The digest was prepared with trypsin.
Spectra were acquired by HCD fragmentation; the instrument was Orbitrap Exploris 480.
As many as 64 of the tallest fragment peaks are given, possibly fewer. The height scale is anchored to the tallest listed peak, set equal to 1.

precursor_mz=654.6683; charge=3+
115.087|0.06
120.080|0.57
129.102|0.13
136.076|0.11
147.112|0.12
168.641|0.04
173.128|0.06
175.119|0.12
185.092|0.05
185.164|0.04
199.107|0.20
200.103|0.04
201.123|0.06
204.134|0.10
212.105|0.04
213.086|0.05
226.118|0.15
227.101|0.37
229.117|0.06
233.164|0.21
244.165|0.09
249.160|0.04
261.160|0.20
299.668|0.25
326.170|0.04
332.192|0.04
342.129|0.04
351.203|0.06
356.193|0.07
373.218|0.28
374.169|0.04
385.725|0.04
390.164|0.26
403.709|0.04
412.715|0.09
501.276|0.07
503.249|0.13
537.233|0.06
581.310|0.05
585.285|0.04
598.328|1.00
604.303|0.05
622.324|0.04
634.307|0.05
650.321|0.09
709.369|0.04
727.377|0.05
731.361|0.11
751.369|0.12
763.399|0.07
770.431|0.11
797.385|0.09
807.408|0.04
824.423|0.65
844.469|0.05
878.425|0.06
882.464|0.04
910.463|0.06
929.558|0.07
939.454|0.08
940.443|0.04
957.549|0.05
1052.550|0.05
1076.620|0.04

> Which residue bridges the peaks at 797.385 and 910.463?
For a gap of 113.078, the match is leucine or isoleucine (L/I), with residue mass 113.084.

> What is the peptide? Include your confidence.
FLFPEYILDPEPQPTR
Confidence: very high, 99%

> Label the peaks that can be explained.
y5 598.328
y7 824.423
Imm-F 120.080
int(PE) 227.101
y3 373.218
int(PEY) 390.164
y5^2 299.668
a2 233.164
b2 261.160
int(PT) 199.107
int(PQ) 226.118
int(PEYI) 503.249
y1 175.119
Imm-Y 136.076
int(PEYILD) 731.361
b6 797.385
y7^2 412.715
y8 939.454
y4 501.276
y3-NH3 356.193
int(LD-CO) 201.123
int(FPEY) 537.233
int(LD) 229.117
b7 910.463
int(DP) 213.086
y6 727.377
int(DP-CO) 185.092
y5-NH3 581.310
int(FPE) 374.169
int(DPE) 342.129
y7-H2O^2 403.709
int(LDP) 326.170
y6-H2O 709.369

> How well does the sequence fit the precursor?
Computed m/z 654.6718, giving -5.3 ppm error.

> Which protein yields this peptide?
Nitric oxide-associated protein 1 (NOA1, Q8NC60), residues 72 to 87.